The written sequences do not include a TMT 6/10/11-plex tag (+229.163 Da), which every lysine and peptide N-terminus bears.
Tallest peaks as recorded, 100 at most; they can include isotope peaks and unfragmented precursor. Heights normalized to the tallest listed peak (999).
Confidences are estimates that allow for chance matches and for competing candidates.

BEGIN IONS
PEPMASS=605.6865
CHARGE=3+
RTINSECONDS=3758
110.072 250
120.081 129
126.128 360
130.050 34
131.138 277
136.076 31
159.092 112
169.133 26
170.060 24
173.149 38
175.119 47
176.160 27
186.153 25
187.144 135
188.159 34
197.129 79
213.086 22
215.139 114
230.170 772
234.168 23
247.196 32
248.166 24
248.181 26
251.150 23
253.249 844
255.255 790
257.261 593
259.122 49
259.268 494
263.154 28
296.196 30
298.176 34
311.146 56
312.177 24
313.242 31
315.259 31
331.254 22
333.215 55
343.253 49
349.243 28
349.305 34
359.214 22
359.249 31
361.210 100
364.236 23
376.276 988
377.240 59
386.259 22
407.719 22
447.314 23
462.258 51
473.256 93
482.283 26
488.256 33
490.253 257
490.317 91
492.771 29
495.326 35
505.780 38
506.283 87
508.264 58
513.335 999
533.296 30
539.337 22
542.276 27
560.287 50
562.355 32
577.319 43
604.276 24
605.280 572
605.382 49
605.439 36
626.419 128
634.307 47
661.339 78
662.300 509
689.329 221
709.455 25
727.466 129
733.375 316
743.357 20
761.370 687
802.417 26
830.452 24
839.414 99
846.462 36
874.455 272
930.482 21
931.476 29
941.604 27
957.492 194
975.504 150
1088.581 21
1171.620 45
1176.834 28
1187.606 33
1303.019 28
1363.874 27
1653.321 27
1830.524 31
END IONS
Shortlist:
  MEN(+0.98)GVLTLTLHK - 95%
Modifications: deamidation on N3
Elemental formula: C75[13C]8H141N17[15N]2O23S
Error: -0.0 ppm
Explained intensity: 55%
Neutral mass: 1814.038 Da
Order not shown by the fragments: N3-G4
Matched peaks: y1 (376.276), y2 (513.335), y3 (626.419), y4 (727.466), y4++ (364.236), y6 (941.604), b1 (361.210), b2 (490.253), b4 (662.300), b5 (761.370), b6 (874.455), b7 (975.504), b8 (1088.581), y1-NH3 (359.249), y2-H2O (495.326), y4-H2O (709.455), b5-H2O (743.357), b7-H2O (957.492), b9-H2O (1171.620), a1 (333.215), a2 (462.258), a4 (634.307), a5 (733.375), a6 (846.462), LT-CO internal (187.144), LT-H2O internal (197.129), LT internal (215.139), LH internal (251.150), H immonium (110.072), cleaved tag (230.170), reporter (126.128), reporter (131.138)

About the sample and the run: Derived from Lathyrus oleraceus subsp. oleraceus. Conditions of this sample: material: seed protein isolate. Peptides were generated by digestion with trypsin. Measured on Q Exactive.